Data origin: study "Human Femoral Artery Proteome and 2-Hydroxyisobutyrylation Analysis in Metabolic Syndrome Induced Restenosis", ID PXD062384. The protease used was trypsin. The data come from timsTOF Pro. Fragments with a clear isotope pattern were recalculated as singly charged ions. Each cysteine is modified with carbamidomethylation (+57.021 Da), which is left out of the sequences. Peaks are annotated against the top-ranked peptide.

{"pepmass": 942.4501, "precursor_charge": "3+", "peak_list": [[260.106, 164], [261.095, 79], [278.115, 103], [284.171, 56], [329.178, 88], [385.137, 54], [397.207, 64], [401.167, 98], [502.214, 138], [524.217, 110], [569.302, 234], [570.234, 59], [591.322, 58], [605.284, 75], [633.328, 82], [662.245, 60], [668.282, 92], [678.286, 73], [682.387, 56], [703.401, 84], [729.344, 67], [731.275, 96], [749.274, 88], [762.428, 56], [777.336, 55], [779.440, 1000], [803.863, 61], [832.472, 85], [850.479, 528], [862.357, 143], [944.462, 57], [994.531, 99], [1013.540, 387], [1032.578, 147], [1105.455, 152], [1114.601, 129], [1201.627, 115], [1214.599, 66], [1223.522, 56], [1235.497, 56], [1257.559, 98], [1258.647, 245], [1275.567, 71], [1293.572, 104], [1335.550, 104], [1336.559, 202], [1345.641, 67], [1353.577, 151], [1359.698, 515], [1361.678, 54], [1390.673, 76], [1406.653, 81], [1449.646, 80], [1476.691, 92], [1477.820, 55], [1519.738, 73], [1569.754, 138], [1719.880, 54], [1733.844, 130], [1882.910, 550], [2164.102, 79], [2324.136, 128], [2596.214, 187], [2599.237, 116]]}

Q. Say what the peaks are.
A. 284.17 = y2 +HK | 569.30 = y5 +GEV | 682.39 = y6 +I | 779.44 = y7 +P | 850.48 = y8 +A | 1013.54 = y9 +Y | 1114.60 = y10 +T | 1201.63 = y11 +S | 1258.65 = y12 +G | 1359.70 = y13 +T | 2164.10 = y20 | 2324.14 = y21 +C | 401.17 = b4 | 502.21 = b5 +T | 662.25 = b6 +C | 749.27 = b7 +S | 862.36 = b8 +L | 1105.46 = b10 +NE | 1353.58 = b12 +FT | 762.43 = y7-NH3 | 832.47 = y8-H2O | 731.28 = b7-H2O | 1235.50 = b11-NH3 | 1335.55 = b12-H2O | 1336.56 = b12-NH3 | 1449.65 = b13-NH3 | 397.21 = int. PIGE

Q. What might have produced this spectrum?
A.
1. VEGDTCSLNEFTITGSTYAPIGEVHK 99%

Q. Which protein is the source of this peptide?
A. Sarcoplasmic/endoplasmic reticulum calcium ATPase 2 (ATP2A2, P16615), residues 372 to 397.

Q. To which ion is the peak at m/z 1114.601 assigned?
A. Peak at m/z 1114.601, assigned y10: the last 10 residues (TYAPIGEVHK), charge 1+.

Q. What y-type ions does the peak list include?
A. y2, y5, y6, y7, y8, y9, y10, y11, y12, y13, y20 and y21.

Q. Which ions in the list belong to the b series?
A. b4, b5, b6, b7, b8, b10 and b12.